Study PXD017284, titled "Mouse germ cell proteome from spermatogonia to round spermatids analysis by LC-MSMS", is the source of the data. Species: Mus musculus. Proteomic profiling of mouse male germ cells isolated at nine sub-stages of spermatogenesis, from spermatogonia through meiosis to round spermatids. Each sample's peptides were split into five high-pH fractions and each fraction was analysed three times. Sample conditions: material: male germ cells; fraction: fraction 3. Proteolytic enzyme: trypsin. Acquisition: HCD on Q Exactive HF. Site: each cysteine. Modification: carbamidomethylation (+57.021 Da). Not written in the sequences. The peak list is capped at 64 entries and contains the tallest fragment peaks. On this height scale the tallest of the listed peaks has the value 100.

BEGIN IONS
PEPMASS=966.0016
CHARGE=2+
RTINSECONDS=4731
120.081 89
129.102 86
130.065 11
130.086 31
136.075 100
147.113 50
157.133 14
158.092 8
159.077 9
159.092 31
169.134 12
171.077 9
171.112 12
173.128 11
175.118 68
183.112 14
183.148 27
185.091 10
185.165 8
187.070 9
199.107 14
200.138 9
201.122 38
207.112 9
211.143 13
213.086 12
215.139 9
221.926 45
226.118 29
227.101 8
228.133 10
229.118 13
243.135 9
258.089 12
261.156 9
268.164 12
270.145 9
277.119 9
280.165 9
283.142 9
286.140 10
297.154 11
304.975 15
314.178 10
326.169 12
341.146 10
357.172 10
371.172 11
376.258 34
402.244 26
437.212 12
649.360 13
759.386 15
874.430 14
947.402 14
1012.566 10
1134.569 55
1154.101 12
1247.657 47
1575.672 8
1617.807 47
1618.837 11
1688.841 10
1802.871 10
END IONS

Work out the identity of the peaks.
175.12 is y_1+ +R; 402.24 is y_4+ +AVG; 759.39 is y_7+ +EID; 874.43 is y_8+ +D; 1134.57 is y_10+ +FI; 1247.66 is y_11+ +L; 1617.81 is y_14+ +PCI; 1688.84 is y_15+ +A; 1802.87 is y_16+ +N; 314.18 is b_3+ +KNA; 158.09 is y_1-NH3+; 226.12 is b_2-NH3+; 297.15 is b_3-NH3+; 228.13 is AVG internal; 371.17 is PCI internal; 120.08 is imm. F

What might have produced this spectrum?
KNAPCILFIDEIDAVGR, probability 99%